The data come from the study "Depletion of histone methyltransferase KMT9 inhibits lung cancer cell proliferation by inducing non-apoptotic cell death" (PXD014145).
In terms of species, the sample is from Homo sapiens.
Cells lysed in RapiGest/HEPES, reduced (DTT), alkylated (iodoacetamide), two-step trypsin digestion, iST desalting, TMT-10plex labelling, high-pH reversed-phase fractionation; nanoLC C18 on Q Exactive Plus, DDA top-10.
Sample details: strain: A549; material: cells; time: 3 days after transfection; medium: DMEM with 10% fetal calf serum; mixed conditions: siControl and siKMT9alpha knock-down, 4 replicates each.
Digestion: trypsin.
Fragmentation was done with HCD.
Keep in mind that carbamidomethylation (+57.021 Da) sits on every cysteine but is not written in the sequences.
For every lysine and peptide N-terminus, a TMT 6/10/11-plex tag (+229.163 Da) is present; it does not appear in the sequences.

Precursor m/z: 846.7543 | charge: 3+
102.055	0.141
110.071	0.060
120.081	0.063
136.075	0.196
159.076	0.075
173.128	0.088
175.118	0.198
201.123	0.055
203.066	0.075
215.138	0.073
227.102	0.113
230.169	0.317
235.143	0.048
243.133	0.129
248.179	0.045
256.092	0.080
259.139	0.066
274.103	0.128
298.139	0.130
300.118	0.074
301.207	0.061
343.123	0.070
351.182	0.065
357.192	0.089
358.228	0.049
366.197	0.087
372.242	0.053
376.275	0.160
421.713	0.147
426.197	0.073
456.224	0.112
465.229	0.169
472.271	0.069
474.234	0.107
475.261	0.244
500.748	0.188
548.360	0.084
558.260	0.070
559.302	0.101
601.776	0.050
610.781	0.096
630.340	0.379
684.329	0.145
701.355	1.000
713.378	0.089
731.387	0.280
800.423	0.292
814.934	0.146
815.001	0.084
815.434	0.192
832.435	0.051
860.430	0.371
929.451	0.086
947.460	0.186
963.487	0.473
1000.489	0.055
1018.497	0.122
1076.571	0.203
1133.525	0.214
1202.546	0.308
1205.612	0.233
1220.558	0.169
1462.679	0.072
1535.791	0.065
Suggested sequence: QNSATESADSIEIYVPEAQTR (high, 99%)
Modified residues: only the fixed ones | Chemical formula: C104[13C]4H173N28[15N]O41 | Matched intensity: 76% | Bonds covered: 17 of 20 | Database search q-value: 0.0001 | Protein: Disks large-associated protein 4 (DLGAP4, Q9Y2H0) | Protein positions: 971-991 | Order taken from the database: P16-E17, A18-T20
Interpreted peaks: 175.118 = y_1, 475.261 = y_4, 701.355 = y_6, 351.182 = y_6²⁺, 800.423 = y_7, 963.487 = y_8, 1076.571 = y_9, 1205.612 = y_10, 358.228 = b_1, 472.271 = b_2, 559.302 = b_3, 630.340 = b_4, 731.387 = b_5, 860.430 = b_6, 947.460 = b_7, 1018.497 = b_8, 1133.525 = b_9, 1220.558 = b_10, 1462.679 = b_12, 259.139 = y_2-NH3, 684.329 = y_6-NH3, 713.378 = b_5-H2O, 929.451 = b_7-H2O, 1000.489 = b_8-H2O, 1202.546 = b_10-H2O, 832.435 = a_6, 159.076 = int SA, 173.128 = int SI-CO, 201.123 = int SI, 203.066 = int DS, 215.138 = int IE-CO, 227.102 = int PE, 243.133 = int IE, 256.092 = int SAD-H2O, 274.103 = int SAD, 298.139 = int PEA, 426.197 = int PEAQ, 102.055 = immonium E, 136.075 = immonium Y, 230.169 = tag ion